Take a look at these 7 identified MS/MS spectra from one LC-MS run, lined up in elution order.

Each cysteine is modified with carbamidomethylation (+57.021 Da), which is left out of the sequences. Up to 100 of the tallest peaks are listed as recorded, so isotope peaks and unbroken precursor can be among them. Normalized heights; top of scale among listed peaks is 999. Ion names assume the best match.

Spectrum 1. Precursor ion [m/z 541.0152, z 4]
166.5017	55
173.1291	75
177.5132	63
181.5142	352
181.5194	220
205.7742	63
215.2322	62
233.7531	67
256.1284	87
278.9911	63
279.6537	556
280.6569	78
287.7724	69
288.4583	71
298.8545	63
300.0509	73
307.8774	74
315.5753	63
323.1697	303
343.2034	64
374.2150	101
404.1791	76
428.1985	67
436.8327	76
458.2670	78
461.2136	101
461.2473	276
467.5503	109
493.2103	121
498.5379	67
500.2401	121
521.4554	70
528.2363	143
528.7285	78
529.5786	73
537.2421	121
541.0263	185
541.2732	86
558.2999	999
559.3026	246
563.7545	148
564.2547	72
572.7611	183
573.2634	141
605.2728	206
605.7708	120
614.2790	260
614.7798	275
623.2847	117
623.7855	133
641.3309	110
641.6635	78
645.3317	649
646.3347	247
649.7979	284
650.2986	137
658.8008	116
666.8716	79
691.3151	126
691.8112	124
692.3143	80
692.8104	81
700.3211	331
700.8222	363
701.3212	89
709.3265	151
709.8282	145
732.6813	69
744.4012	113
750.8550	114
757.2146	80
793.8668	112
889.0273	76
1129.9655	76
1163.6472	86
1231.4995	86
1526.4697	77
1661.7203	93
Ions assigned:
m/z 256.1284: internal PSA
m/z 279.6537: y5²⁺
m/z 323.1697: y6²⁺
m/z 374.2150: y3
m/z 461.2473: y4
m/z 493.2103: b8-NH3²⁺
m/z 528.2363: b9-H2O²⁺
m/z 528.7285: b9-NH3²⁺
m/z 537.2421: b9²⁺
m/z 558.2999: y5
m/z 559.3026: y5 13C
m/z 563.7545: b10-H2O²⁺
m/z 564.2547: b10-H2O²⁺ 13C
m/z 572.7611: b10²⁺
m/z 573.2634: b10²⁺ 13C
m/z 614.2790: b11-H2O²⁺
m/z 614.7798: b11-H2O²⁺ 13C
m/z 623.2847: b11²⁺
m/z 623.7855: b11²⁺ 13C
m/z 645.3317: y6
m/z 646.3347: y6 13C
m/z 649.7979: b12-H2O²⁺
m/z 650.2986: b12-H2O²⁺ 13C
m/z 658.8008: b12²⁺
m/z 700.3211: b13-H2O²⁺
m/z 700.8222: b13-H2O²⁺ 13C
m/z 701.3212: b13-H2O²⁺ 13C2
m/z 709.3265: b13²⁺
m/z 709.8282: b13²⁺ 13C
m/z 744.4012: y7
m/z 750.8550: y15-NH3²⁺
m/z 793.8668: b15-NH3²⁺
Proposed sequence: QHLQHNEDAATATVSPSAQR
Assignment confidence: 90%
Next best: none in contention
Elemental formula: C88H141N31O33 | Source protein: Insulin-degrading enzyme (CHLRE_09g386113v5, A0A2K3DCD4)

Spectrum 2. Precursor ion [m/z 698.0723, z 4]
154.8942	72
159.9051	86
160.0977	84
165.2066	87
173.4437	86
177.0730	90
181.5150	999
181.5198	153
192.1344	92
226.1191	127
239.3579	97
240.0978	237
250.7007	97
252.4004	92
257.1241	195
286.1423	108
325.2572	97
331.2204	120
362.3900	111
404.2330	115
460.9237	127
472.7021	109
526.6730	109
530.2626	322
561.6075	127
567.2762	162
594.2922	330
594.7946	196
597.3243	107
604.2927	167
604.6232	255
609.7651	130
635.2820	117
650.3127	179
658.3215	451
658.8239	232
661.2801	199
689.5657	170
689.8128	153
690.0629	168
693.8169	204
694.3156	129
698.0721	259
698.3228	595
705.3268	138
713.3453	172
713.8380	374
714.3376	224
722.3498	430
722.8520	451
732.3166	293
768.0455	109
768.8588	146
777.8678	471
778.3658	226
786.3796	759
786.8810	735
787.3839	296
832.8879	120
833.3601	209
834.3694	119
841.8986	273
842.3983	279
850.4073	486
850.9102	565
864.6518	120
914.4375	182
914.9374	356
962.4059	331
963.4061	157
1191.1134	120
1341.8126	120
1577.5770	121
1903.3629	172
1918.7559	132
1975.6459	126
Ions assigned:
m/z 226.1191: b2-NH3
m/z 257.1241: internal QQ
m/z 331.2204: y2
m/z 472.7021: b9-H2O²⁺
m/z 530.2626: y10²⁺
m/z 567.2762: y15³⁺
m/z 594.2922: y11²⁺
m/z 594.7946: y11²⁺ 13C
m/z 609.7651: b11²⁺
m/z 658.3215: y12²⁺
m/z 658.8239: y12²⁺ 13C
m/z 661.2801: b6
m/z 693.8169: parent-NH3⁴⁺
m/z 698.0721: parent⁴⁺
m/z 698.3228: parent⁴⁺ 13C
m/z 713.3453: y13-H2O²⁺
m/z 713.8380: y13-NH3²⁺
m/z 714.3376: y13-NH3²⁺ 13C
m/z 722.3498: y13²⁺
m/z 722.8520: y13²⁺ 13C
m/z 732.3166: b7
m/z 777.8678: y14-NH3²⁺
m/z 778.3658: y14-NH3²⁺ 13C
m/z 786.3796: y14²⁺
m/z 786.8810: y14²⁺ 13C
m/z 787.3839: y14²⁺ 13C2
m/z 833.3601: b8
m/z 834.3694: b8 13C
m/z 841.8986: y15-NH3²⁺
m/z 842.3983: y15-NH3²⁺ 13C
m/z 850.4073: y15²⁺
m/z 850.9102: y15²⁺ 13C
m/z 914.4375: y16²⁺
m/z 914.9374: y16²⁺ 13C
m/z 962.4059: b9
m/z 963.4061: b9 13C
Proposed sequence: NKDTSDATEQQQQQQADAAAEAERR
Assignment confidence: 90%
Next best: none in contention
Elemental formula: C108H177N39O48 | Source protein: Uncharacterized protein (CHLRE_03g153700v5, A0A2K3DVV8)

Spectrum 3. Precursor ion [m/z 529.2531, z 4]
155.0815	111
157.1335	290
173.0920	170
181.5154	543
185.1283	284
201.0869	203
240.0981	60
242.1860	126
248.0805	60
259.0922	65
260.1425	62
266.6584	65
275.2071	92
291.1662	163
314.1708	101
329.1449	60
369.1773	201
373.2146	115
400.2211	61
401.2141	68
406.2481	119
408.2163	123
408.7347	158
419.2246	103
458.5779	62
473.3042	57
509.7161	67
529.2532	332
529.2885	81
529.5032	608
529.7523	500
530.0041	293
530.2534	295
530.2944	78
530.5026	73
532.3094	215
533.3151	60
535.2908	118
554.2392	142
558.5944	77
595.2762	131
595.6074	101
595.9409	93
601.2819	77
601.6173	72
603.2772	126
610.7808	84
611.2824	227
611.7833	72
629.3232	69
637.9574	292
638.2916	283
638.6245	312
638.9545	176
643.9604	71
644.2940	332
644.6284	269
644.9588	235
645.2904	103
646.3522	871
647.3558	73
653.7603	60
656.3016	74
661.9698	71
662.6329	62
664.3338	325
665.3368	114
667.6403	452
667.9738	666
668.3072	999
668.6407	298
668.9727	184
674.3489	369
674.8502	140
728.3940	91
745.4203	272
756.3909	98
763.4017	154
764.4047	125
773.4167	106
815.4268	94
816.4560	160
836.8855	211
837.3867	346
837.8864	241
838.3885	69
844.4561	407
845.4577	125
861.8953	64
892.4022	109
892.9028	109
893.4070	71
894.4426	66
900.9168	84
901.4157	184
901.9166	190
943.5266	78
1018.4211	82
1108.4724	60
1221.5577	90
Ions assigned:
m/z 157.1335: a2
m/z 185.1283: b2
m/z 275.2071: y2
m/z 314.1708: b3
m/z 406.2481: y3
m/z 529.2532: parent⁴⁺
m/z 529.5032: parent⁴⁺ 13C
m/z 529.7523: parent⁴⁺ 13C2
m/z 530.0041: parent⁴⁺ 13C3
m/z 535.2908: y4
m/z 610.7808: b10²⁺
m/z 643.9604: y15³⁺
m/z 664.3338: y5
m/z 665.3368: y5 13C
m/z 667.6403: y16³⁺
m/z 667.9738: y16³⁺ 13C
m/z 668.3072: y16³⁺ 13C2
m/z 668.6407: y16³⁺ 13C3
m/z 763.4017: y6
m/z 764.4047: y6 13C
m/z 836.8855: y13²⁺
m/z 837.3867: y13²⁺ 13C
m/z 837.8864: y13²⁺ 13C2
m/z 838.3885: y13²⁺ 13C3
m/z 892.4022: y14-NH3²⁺
m/z 892.9028: y14-NH3²⁺ 13C
m/z 893.4070: y14-NH3²⁺ 13C2
m/z 894.4426: y7
m/z 900.9168: y14²⁺
Proposed sequence: IAEQSERYQDMVEEMKK
Assignment confidence: 99%
Next best: none in contention
Elemental formula: C88H144N24O32S2 | Source protein: 14-3-3-like protein (erb14, Q7X7A7)

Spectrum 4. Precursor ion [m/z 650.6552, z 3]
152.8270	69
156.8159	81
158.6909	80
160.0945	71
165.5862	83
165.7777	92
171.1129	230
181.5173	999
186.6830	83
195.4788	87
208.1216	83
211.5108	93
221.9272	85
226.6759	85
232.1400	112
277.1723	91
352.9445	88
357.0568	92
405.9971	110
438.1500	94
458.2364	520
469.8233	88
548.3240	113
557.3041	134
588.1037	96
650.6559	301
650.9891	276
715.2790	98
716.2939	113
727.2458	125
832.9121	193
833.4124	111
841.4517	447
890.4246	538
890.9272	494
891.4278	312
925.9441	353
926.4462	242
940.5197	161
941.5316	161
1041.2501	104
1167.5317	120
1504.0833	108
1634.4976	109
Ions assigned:
m/z 171.1129: b2
m/z 232.1400: y2
m/z 458.2364: y4
m/z 557.3041: y5
m/z 650.6559: parent³⁺
m/z 650.9891: parent³⁺ 13C
m/z 832.9121: y15²⁺
m/z 833.4124: y15²⁺ 13C
m/z 841.4517: y8
m/z 890.4246: y16²⁺
m/z 890.9272: y16²⁺ 13C
m/z 891.4278: y16²⁺ 13C2
m/z 925.9441: y17²⁺
m/z 926.4462: y17²⁺ 13C
m/z 940.5197: y9
Proposed sequence: VADADQCHIVGVQVPEGR
Assignment confidence: 90%
Next best: none in contention
Elemental formula: C81H132N26O28S | Source protein: UspA domain-containing protein (CHLRE_10g449700v5, A0A2K3DB40)

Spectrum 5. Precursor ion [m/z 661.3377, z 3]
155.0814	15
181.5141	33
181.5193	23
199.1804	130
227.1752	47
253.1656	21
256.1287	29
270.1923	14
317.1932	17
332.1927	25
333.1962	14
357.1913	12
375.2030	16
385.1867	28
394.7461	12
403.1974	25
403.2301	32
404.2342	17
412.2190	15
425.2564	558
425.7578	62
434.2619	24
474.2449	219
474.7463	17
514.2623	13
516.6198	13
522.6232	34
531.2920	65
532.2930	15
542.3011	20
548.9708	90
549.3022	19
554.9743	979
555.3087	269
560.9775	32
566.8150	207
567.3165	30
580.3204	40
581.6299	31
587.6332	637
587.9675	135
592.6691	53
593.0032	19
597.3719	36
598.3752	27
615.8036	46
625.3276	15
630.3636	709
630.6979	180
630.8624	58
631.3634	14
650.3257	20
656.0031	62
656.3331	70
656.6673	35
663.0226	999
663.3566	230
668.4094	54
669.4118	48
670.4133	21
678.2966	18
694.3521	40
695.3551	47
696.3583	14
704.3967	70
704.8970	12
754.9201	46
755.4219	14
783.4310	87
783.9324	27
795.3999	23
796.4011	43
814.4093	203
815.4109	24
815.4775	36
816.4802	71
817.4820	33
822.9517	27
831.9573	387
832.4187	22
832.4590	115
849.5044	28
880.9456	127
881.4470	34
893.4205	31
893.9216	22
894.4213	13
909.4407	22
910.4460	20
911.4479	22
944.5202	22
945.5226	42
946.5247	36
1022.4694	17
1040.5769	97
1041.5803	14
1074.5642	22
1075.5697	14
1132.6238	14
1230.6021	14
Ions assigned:
m/z 253.1656: b2-NH3
m/z 270.1923: b2
m/z 332.1927: y3
m/z 403.2301: y4
m/z 404.2342: y4 13C
m/z 514.2623: y5-NH3
m/z 531.2920: y5
m/z 532.2930: y5 13C
m/z 597.3719: b5
m/z 598.3752: b5 13C
m/z 668.4094: b6
m/z 669.4118: b6 13C
m/z 670.4133: b6 13C2
m/z 694.3521: y6
m/z 795.3999: y7
m/z 815.4775: b7
m/z 909.4407: y8
m/z 910.4460: y8 13C
m/z 911.4479: y8 13C2
m/z 944.5202: b8
Proposed sequence: IRLVDAFEENTYQAGQK
Assignment confidence: 90%
Next best: none in contention
Elemental formula: C87H136N24O29

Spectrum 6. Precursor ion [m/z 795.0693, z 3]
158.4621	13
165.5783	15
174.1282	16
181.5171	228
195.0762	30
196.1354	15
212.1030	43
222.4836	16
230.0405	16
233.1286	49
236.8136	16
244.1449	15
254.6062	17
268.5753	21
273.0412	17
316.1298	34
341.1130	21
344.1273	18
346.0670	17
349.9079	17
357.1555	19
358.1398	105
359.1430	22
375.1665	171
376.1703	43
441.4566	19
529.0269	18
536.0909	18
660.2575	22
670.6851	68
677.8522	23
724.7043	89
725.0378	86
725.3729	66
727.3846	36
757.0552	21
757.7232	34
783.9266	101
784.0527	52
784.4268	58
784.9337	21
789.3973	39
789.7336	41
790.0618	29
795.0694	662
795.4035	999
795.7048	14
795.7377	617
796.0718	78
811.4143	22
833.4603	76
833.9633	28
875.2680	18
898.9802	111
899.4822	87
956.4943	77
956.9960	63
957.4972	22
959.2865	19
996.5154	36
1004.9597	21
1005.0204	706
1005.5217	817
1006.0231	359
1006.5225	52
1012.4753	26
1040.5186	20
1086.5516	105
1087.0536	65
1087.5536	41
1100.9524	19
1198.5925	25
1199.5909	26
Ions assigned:
m/z 195.0762: b2-NH3
m/z 212.1030: b2
m/z 344.1273: internal PDM
m/z 357.1555: b3-H2O
m/z 358.1398: b3-NH3
m/z 359.1430: b3-NH3 13C
m/z 375.1665: b3
m/z 376.1703: b3 13C
m/z 677.8522: y17²⁺
m/z 724.7043: y24³⁺
m/z 725.0378: y24³⁺ 13C
m/z 725.3729: y24³⁺ 13C2
m/z 727.3846: y18²⁺
m/z 757.0552: y25³⁺
m/z 783.9266: y19²⁺
m/z 784.4268: y19²⁺ 13C
m/z 784.9337: y19²⁺ 13C2
m/z 789.3973: parent-NH3³⁺
m/z 789.7336: parent-NH3³⁺ 13C
m/z 790.0618: parent-NH3³⁺ 13C2
m/z 795.0694: parent³⁺
m/z 795.4035: parent³⁺ 13C
m/z 795.7377: parent³⁺ 13C2
m/z 796.0718: parent³⁺ 13C3
m/z 833.4603: y20²⁺
m/z 833.9633: y20²⁺ 13C
m/z 898.9802: y21²⁺
m/z 899.4822: y21²⁺ 13C
m/z 956.4943: y22²⁺
m/z 956.9960: y22²⁺ 13C
m/z 957.4972: y22²⁺ 13C2
m/z 996.5154: y23-NH3²⁺
m/z 1005.0204: y23²⁺
m/z 1005.5217: y23²⁺ 13C
m/z 1006.0231: y23²⁺ 13C2
m/z 1006.5225: y23²⁺ 13C3
m/z 1012.4753: b9-NH3
m/z 1086.5516: y24²⁺
m/z 1087.0536: y24²⁺ 13C
m/z 1087.5536: y24²⁺ 13C2
m/z 1198.5925: y16
m/z 1199.5909: y16 13C
Proposed sequence: NPYPDMVLVRPLGGAGGGGAGGGASR
Assignment confidence: 90%
Next best: none in contention
Elemental formula: C101H163N33O32S | Source protein: Cilia- and flagella-associated protein 43 (CHLRE_16g691440v5, A0A2K3CWA0)

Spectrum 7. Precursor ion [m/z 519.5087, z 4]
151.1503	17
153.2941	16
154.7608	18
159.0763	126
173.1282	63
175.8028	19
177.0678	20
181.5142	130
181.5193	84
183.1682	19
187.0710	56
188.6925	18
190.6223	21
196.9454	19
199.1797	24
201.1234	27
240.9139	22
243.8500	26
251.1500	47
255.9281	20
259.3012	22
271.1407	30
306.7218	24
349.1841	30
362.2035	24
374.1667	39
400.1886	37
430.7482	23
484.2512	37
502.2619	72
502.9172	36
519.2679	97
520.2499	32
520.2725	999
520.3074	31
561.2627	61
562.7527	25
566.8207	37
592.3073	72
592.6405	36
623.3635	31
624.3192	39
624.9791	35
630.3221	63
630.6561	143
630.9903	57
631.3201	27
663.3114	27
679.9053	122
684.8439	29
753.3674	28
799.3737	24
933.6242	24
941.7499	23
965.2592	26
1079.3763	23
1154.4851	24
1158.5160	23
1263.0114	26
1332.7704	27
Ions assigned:
m/z 159.0763: a2
m/z 187.0710: b2
m/z 271.1407: internal NGV
m/z 349.1841: y3
m/z 400.1886: y7²⁺
m/z 561.2627: y5
m/z 562.7527: y10-H2O²⁺
m/z 592.3073: y16³⁺
m/z 592.6405: y16³⁺ 13C
m/z 630.3221: y17³⁺
m/z 684.8439: y12²⁺
m/z 753.3674: y13²⁺
m/z 799.3737: y7
Proposed sequence: DANGVIHIIDEVHTPDSSR
Assignment confidence: 90%
Next best: none in contention
Elemental formula: C87H139N27O32 | Source protein: Phosphoribosylaminoimidazole-succinocarboxamide synthase, chloroplastic (CHLRE_03g202113v5, A8JBQ5)

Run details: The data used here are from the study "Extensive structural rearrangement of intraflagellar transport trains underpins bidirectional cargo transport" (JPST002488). The sample originates from Chlamydomonas reinhardtii. The study determines the structure of retrograde intraflagellar transport trains in Chlamydomonas cilia using cryo-electron tomography and in situ cross-linking mass spectrometry. Cilia from a temperature-sensitive dynein-2 mutant, shifted to the restrictive temperature to enrich retrograde trains, were cross-linked with DSSO during deciliation. Size-exclusion fractions of the digest were analysed by LC-MS in two independent preparations. Deciliated cilia cross-linked in situ with 1 mM DSSO, acetone precipitated, reduced, alkylated, digested with trypsin/LysC, C18 desalted, fractionated by Superdex 30 size exclusion chromatography; Orbitrap Eclipse LC-MS with FAIMS at several compensation voltages. Recorded for this sample: strain: CC-4422 (dhc1b-3, mt+); genotype: dhc1b-3 temperature-sensitive dynein-2 heavy chain mutant; material: cilia; treatment: 34 °C for 10 hours, in situ DSSO cross-linking; medium: Tris-acetate-phosphate (TAP); extract: DSSO cross-linked peptides, size exclusion chromatography fraction; fraction: SEC C4. The protein sample was treated with trypsin for digestion. The peptides were measured on Orbitrap Eclipse.